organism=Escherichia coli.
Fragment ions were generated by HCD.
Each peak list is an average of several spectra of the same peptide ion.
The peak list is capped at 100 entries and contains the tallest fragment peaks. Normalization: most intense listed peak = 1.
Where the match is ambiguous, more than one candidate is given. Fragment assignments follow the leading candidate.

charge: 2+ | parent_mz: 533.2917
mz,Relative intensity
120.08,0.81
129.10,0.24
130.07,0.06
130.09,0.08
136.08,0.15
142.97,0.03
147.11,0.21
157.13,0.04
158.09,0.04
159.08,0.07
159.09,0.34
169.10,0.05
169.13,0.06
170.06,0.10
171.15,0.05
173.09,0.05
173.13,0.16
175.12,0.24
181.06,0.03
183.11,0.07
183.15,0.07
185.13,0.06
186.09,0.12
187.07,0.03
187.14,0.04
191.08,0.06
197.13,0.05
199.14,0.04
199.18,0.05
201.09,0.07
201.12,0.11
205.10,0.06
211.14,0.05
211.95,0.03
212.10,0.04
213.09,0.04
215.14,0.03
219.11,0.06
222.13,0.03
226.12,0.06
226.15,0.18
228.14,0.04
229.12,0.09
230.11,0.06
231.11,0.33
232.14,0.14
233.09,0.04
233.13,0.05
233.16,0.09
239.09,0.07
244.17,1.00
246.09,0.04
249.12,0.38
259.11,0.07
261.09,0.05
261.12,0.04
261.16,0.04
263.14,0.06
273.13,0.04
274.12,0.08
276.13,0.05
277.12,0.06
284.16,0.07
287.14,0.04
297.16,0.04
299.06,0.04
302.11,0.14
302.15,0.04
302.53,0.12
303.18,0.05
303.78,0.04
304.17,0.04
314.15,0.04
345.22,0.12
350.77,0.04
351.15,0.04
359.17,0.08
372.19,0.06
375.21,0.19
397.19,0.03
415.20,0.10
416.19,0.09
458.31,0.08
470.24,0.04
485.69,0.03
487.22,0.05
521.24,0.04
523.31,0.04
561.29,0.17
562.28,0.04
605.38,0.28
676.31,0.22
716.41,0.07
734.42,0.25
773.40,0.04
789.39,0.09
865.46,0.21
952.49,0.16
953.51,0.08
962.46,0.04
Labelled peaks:
175.12	y1+ +R
232.14	y2+ +G
345.22	y3+ +I
458.31	y4+ +L
605.38	y5+ +F
734.42	y6+ +E
865.46	y7+ +M
952.49	y8+ +S
201.12	b2+ +IS
158.09	y1-NH3+
716.41	y6-H2O+
183.11	b2-H2O+
314.15	b3-H2O+
173.13	a2+
304.17	a3+
521.24	internal-MEFL
120.08	imm(F)
What it could be:
1. ISMEFLIGR	50%
2. LSMEFLIGR	50%